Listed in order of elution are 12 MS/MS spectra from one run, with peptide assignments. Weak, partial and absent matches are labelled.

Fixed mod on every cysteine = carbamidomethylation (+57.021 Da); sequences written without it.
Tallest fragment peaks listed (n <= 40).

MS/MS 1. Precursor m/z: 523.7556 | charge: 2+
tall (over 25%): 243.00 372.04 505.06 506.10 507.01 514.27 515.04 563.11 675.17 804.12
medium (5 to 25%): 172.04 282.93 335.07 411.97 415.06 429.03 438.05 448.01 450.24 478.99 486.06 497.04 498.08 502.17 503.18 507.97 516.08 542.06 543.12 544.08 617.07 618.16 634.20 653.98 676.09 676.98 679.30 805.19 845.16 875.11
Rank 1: NGAEGIGLCR, confident
Theoretical neutral mass: 1045.4975 Da
Error: -0.8 ppm
Matched intensity: 55%
Measured neutral mass: 1045.497 Da
Residues whose order the peaks leave open: N1-G2, C9-R10
Assigned peaks:
- 172.04: b2
- 243.00: b3
- 335.07: y2
- 372.04: b4
- 411.97: b5-NH3
- 429.03: b5
- 438.05: y8 2+
- 448.01: y3
- 505.06: y4
- 514.27: parent-H2O 2+
- 542.06: b6
- 543.12: b6 isotope
- 618.16: y5
- 675.17: y6
- 676.09: y6 isotope
- 804.12: y7
- 805.19: y7 isotope

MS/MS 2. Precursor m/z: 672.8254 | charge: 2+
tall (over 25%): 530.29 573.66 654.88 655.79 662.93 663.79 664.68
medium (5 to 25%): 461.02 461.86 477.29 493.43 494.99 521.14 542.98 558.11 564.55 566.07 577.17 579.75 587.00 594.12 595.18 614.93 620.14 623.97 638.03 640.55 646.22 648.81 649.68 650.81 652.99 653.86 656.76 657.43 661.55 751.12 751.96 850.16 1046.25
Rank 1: PGSGPVVLCDESK, tentative
Measured neutral mass: 1343.636 Da
Assigned peaks:
- 461.02: y4-NH3
- 494.99: b6
- 594.12: b7
- 614.93: y12-H2O 2+
- 620.14: y5-H2O
- 638.03: y5
- 663.79: parent-H2O 2+
- 751.12: y6
- 751.96: y6 isotope
- 850.16: y7
- 1046.25: y9

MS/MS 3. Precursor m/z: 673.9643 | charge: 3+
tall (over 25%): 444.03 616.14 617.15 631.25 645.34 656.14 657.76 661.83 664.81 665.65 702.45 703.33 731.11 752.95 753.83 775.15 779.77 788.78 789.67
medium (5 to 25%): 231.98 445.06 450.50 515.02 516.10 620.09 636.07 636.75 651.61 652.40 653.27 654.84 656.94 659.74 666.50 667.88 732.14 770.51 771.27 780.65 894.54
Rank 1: FGQTSHETTGGWDTAPDGR, fairly confident
Theoretical neutral mass: 2018.8718 Da
Error: -0.4 ppm
Matched intensity: 42%
Measured neutral mass: 2018.871 Da
Residues whose order the peaks leave open: F1-W12, P16-D17, G18-R19
Assigned peaks:
- 231.98: y2
- 444.03: y4
- 445.06: y4 isotope
- 515.02: y5
- 616.14: y6
- 636.07: b12-H2O 2+
- 645.34: b12 2+
- 667.88: parent-H2O 3+
- 731.11: y7
- 732.14: y7 isotope
- 752.95: b14 2+
- 779.77: b15-H2O 2+
- 788.78: b15 2+

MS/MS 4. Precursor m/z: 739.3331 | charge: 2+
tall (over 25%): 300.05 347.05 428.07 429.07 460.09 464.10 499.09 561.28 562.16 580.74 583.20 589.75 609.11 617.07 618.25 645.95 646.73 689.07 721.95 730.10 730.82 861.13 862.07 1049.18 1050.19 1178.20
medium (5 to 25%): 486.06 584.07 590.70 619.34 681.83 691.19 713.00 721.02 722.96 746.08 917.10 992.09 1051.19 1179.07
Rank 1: DAIEGMN(deam)GQTLDGR, fairly confident
Theoretical neutral mass: 1476.6515 Da
Error: +0.1 ppm
Matched intensity: 56%
Measured neutral mass: 1476.652 Da
Residues whose order the peaks leave open: A2-I3, D12-R14
Assigned peaks:
- 300.05: b3
- 347.05: y3
- 460.09: y4
- 486.06: b5
- 561.28: y5
- 580.74: y11-H2O 2+
- 589.75: y11 2+
- 617.07: b6
- 681.83: y13 2+
- 689.07: y6
- 730.10: parent-H2O 2+
- 746.08: y7
- 861.13: y8
- 862.07: y8 isotope
- 917.10: b9
- 992.09: y9
- 1049.18: y10
- 1050.19: y10 isotope
- 1178.20: y11
- 1179.07: y11 isotope

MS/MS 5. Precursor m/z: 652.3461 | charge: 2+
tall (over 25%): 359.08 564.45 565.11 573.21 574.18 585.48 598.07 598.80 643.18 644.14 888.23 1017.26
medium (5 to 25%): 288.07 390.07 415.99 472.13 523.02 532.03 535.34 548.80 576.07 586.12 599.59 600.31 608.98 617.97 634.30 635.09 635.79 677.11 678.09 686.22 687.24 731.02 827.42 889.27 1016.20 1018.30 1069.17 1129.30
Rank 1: SAQEN(deam)SITLAIR, fairly confident
Theoretical neutral mass: 1302.6779 Da
Error: -0.2 ppm
Matched intensity: 42%
Measured neutral mass: 1302.678 Da
Residues whose order the peaks leave open: S1-Q3, N5-S6
Assigned peaks:
- 288.07: y2
- 359.08: y3
- 415.99: b4
- 472.13: y4
- 573.21: y5
- 574.18: y5 isotope
- 617.97: b6
- 643.18: parent-H2O 2+
- 686.22: y6
- 687.24: y6 isotope
- 731.02: b7
- 888.23: y8
- 889.27: y8 isotope
- 1016.20: b10
- 1017.26: y9
- 1018.30: y9 isotope
- 1129.30: b11

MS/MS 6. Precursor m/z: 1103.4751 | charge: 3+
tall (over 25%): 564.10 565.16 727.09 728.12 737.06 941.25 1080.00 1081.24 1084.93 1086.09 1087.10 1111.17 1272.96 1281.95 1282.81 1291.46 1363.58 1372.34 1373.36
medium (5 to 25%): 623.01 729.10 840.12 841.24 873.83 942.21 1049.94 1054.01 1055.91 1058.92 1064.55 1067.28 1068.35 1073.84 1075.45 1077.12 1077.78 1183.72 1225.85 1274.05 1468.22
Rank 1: ENSM(ox)GSIQEDSKEGEGEDEEGLTIYPYER via the M+1 peak, tentative
Measured neutral mass: 3307.403 Da (M+1 peak)
Assigned peaks:
- 564.10: y4
- 565.16: y4 isotope
- 727.09: y5
- 728.12: y5 isotope
- 840.12: y6
- 941.25: y7
- 942.21: y7 isotope
- 1111.17: y9
- 1183.72: b22 2+
- 1225.85: b23-NH3 2+ or b23-H2O 2+
- 1281.95: b24-H2O 2+
- 1291.46: b24 2+
- 1363.58: b25-H2O 2+
- 1372.34: b25 2+

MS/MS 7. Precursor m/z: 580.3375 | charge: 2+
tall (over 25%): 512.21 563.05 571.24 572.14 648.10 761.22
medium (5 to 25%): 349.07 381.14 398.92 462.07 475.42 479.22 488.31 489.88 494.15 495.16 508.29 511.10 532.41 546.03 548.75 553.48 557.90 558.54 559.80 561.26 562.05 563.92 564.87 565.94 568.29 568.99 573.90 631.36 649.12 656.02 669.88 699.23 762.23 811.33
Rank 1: LATLLN(deam)AISSR, fairly confident
Theoretical neutral mass: 1158.6608 Da
Error: -0.3 ppm
Matched intensity: 47%
Measured neutral mass: 1158.660 Da
Residues whose order the peaks leave open: L1-A2, T3-L4, N6-A7, S9-R11
Assigned peaks:
- 349.07: y3
- 381.14: b4-H2O or y7 2+
- 462.07: y4
- 488.31: y9 2+
- 494.15: b5-H2O
- 512.21: b5
- 571.24: parent-H2O 2+
- 648.10: y6
- 649.12: y6 isotope
- 761.22: y7
- 762.23: y7 isotope
- 811.33: b8

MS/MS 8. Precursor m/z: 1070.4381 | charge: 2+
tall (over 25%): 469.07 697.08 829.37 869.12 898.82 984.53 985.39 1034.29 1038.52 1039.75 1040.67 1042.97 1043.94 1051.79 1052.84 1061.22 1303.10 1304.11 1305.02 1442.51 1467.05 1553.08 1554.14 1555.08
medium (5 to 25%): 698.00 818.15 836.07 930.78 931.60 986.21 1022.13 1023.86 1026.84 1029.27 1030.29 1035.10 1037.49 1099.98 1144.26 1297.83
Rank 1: GIGDGSVSYGM(ox)DDGDDIYMR via the M+1 peak, fairly confident
Theoretical neutral mass: 2137.8569 Da
Matched intensity: 30%
Measured neutral mass: 2138.862 Da (M+1 peak)
Residues whose order the peaks leave open: G1-D4, G5-Y9, G10-D12, G14-D15, D16-I17, Y18-R20
Assigned peaks:
- 469.07: y3
- 697.08: y5
- 818.15: b9-H2O
- 836.07: b9
- 869.12: y7
- 898.82: y16 2+
- 984.53: y8
- 1061.22: parent-H2O 2+
- 1303.10: y11
- 1304.11: y11 isotope
- 1442.51: b15

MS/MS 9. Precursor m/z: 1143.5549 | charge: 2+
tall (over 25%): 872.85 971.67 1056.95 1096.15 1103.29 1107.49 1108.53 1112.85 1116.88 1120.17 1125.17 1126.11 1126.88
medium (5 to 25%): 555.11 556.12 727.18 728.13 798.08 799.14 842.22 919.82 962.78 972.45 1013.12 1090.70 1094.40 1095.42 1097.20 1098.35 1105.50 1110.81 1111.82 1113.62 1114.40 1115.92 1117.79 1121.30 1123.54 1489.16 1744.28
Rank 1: LGFDEAFNYKEEPDLDAALK via the M+1 peak, tentative
Measured neutral mass: 2285.095 Da (M+1 peak)
Assigned peaks:
- 842.22: y8
- 971.67: y9

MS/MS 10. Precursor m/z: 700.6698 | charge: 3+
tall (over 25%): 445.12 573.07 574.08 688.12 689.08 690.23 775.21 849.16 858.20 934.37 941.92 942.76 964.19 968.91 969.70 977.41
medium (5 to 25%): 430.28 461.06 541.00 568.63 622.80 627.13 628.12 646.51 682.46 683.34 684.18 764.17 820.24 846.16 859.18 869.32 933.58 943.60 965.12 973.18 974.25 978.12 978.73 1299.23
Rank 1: PAEYLQFDYDGLDQNLAK, confident
Theoretical neutral mass: 2098.9848 Da
Error: +1.3 ppm
Matched intensity: 50%
Measured neutral mass: 2098.988 Da
Residues whose order the peaks leave open: P1-Y4, Q6-F7, N15-L16
Assigned peaks:
- 445.12: y4
- 461.06: b4
- 568.63: y10 2+
- 573.07: y5
- 574.08: b5
- 688.12: y6
- 764.17: b13 2+ or y13 2+
- 820.24: y14 2+
- 849.16: b7
- 858.20: y8
- 859.18: y8 isotope
- 941.92: b16 2+
- 964.19: b8
- 965.12: b8 isotope
- 973.18: y9
- 977.41: b17 2+
- 1299.23: b11

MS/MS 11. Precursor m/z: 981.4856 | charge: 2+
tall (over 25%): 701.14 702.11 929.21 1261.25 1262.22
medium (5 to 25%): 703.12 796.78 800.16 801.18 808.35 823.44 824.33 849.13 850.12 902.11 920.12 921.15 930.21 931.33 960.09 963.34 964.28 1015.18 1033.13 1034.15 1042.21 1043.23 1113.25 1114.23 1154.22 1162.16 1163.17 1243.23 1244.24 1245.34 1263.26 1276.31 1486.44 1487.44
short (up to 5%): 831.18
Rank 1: DLSCPLYAIEVPSEVNR, confident
Theoretical neutral mass: 1960.9564 Da
Error: +0.1 ppm
Matched intensity: 82%
Measured neutral mass: 1960.957 Da
Residues whose order the peaks leave open: D1-C4, P5-L6, P12-R17
Assigned peaks:
- 701.14: y6
- 702.11: y6 isotope
- 800.16: y7
- 801.18: y7 isotope
- 831.18: b7-H2O
- 849.13: b7
- 850.12: b7 isotope
- 902.11: b8-H2O
- 920.12: b8
- 921.15: b8 isotope
- 929.21: y8
- 930.21: y8 isotope
- 1015.18: b9-H2O
- 1033.13: b9
- 1034.15: b9 isotope
- 1042.21: y9
- 1043.23: y9 isotope
- 1113.25: y10
- 1114.23: y10 isotope
- 1162.16: b10
- 1163.17: b10 isotope
- 1243.23: b11-H2O
- 1244.24: b11-H2O isotope
- 1261.25: b11
- 1262.22: b11 isotope
- 1276.31: y11
- 1486.44: y13
- 1487.44: y13 isotope

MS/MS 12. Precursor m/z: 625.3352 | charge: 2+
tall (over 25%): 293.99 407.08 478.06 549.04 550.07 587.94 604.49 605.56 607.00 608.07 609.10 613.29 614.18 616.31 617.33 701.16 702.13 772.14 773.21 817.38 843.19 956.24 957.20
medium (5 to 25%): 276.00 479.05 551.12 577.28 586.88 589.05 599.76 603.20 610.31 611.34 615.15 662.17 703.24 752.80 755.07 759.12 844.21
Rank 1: QAQFLLAAIQM(ox), fairly confident
Theoretical neutral mass: 1248.6536 Da
Error: +1.8 ppm
Matched intensity: 63%
Measured neutral mass: 1248.656 Da
Residues whose order the peaks leave open: Q1-L5, Q10-M11
Assigned peaks:
- 276.00: y2-H2O
- 293.99: y2
- 407.08: y3
- 478.06: y4
- 479.05: y4 isotope
- 549.04: y5
- 550.07: y5 isotope
- 587.94: b5
- 589.05: b5 isotope
- 616.31: parent-H2O 2+
- 662.17: y6
- 701.16: b6
- 702.13: b6 isotope
- 755.07: b7-NH3
- 772.14: b7
- 773.21: b7 isotope
- 843.19: b8
- 844.21: b8 isotope
- 956.24: b9
- 957.20: b9 isotope

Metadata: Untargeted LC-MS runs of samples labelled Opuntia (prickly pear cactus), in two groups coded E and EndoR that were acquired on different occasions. Enzyme: trypsin. The technique used to fragment the peptides was CID. Fragment m/z values are accurate only to about 0.5.